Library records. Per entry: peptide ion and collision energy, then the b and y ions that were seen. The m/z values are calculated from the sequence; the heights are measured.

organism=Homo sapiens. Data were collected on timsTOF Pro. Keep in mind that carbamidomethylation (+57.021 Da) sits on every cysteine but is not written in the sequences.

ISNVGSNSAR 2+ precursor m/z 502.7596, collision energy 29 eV
315.166 | 17% b3; 534.263 | 47% y5; 591.284 | 100% y6; 672.331 | 60% b7; 804.396 | 61% y8;
891.428 | 59% y9

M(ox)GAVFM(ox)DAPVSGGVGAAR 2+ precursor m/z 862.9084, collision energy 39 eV
276.101 | 76% b3; 374.215 | 66% y4; 375.170 | 37% b4; 473.283 | 20% y5; 587.326 | 100% y7;
669.273 | 46% b6; 674.358 | 35% y8; 773.426 | 44% y9; 784.300 | 55% b7; 855.338 | 53% b8;
870.479 | 37% y10; 941.516 | 47% y11; 1056.543 | 40% y12

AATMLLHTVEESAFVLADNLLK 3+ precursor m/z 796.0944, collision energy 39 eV
487.324 | 22% y4; 534.281 | 62% b10²⁺; 552.327 | 53% y10²⁺; 598.803 | 100% b11²⁺; 601.338 | 30% b6;
602.351 | 12% y5; 673.388 | 36% y6; 738.397 | 44% b7; 786.472 | 70% y7; 885.540 | 16% y8;
1032.609 | 21% y9; 1067.555 | 29% b10; 1103.646 | 34% y10; 1196.598 | 21% b11

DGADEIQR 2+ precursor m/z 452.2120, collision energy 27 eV
244.093 | 22% b3; 303.178 | 42% y2; 416.262 | 100% y3; 545.304 | 29% y4; 660.331 | 63% y5

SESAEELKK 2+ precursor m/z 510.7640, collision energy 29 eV
304.114 | 74% b3; 388.292 | 82% y3; 517.334 | 67% y4; 646.377 | 54% y5; 717.414 | 54% y6;
746.320 | 79% b7; 804.446 | 97% y7; 933.489 | 100% y8

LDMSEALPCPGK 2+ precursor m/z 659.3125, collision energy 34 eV
447.191 | 49% b4; 576.233 | 53% b5; 671.354 | 91% y6; 742.392 | 68% y7; 857.407 | 68% b8;
958.466 | 59% y9; 1089.507 | 100% y10

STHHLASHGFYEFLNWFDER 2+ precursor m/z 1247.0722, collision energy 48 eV
304.162 | 100% y2; 419.188 | 84% y3; 979.463 | 88% y7; 1126.532 | 8% y8; 1238.570 | 85% b11;
1255.574 | 72% y9; 1367.613 | 95% b12; 1514.681 | 83% b13; 1565.706 | 59% y11